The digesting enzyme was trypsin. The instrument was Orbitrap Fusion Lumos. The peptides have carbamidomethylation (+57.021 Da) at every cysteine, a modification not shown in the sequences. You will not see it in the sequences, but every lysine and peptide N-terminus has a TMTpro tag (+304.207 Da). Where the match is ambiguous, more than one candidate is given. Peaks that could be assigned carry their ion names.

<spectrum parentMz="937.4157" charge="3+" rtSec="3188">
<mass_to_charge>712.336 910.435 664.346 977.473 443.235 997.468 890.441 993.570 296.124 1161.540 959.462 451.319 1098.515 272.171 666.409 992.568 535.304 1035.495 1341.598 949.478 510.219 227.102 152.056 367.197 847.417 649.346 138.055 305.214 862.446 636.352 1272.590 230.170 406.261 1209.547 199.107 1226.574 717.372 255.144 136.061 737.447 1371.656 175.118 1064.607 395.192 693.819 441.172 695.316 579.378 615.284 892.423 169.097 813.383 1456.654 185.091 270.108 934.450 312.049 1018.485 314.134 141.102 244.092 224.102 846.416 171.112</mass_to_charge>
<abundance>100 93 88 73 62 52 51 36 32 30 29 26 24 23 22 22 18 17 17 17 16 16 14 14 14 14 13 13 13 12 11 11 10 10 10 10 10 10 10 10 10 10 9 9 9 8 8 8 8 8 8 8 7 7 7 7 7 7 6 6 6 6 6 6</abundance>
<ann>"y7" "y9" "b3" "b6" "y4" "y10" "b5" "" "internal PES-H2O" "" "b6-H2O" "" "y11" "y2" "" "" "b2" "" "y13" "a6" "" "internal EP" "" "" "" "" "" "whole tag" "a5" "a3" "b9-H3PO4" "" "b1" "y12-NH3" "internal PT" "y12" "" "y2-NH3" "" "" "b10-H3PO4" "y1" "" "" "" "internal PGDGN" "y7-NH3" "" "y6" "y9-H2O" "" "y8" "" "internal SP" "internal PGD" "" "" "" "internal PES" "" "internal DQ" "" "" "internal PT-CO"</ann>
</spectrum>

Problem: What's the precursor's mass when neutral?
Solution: (m/z − 1.00728) × 3 = 2809.225 Da.

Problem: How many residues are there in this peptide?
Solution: The peptide has 23 residues.

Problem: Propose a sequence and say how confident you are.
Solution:
1) TEEPESPES[Phospho]VDQTSPTPGDGNPR [0.95]

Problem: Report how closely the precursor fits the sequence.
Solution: A theoretical m/z of 937.4157 puts the error at 0.0 ppm.

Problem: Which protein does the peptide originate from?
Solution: Solute carrier family 12 member 7 (Slc12a7, Q9WVL3), residues 25 to 47.

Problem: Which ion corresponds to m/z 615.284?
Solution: The peak at m/z 615.284 is assigned to y6, which represents the last 6 residues (GDGNPR), charge 1+.

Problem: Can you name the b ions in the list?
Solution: b1, b2, b3, b5 and b6.